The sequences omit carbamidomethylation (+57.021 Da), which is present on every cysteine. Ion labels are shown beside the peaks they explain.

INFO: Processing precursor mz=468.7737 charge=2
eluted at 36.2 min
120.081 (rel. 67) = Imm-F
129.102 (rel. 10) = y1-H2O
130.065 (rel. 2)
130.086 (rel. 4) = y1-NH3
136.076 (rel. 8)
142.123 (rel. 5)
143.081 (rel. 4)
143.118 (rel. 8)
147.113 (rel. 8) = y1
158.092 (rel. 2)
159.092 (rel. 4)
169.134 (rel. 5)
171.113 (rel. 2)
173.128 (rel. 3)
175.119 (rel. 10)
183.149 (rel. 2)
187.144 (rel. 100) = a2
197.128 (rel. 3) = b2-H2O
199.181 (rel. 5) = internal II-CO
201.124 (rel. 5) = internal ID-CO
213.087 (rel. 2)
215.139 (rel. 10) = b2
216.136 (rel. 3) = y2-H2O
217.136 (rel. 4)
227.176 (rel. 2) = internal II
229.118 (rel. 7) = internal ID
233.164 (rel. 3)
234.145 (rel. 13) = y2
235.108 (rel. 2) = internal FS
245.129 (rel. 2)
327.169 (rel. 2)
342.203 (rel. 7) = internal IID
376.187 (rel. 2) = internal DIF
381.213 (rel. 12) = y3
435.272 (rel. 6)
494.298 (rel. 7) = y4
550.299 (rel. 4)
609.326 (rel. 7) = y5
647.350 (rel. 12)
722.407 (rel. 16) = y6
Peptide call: TIIDIFSK - near certain, 99%
PTMs: none
Monoisotopic mass: 935.5328 Da
Precursor mass error: +0.1 ppm
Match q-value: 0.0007
Measured neutral mass: 935.533 Da
Residues the ladder does not order: T1-I2

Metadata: Digestion was done with trypsin. Fragmentation: HCD; instrument: Q Exactive HF.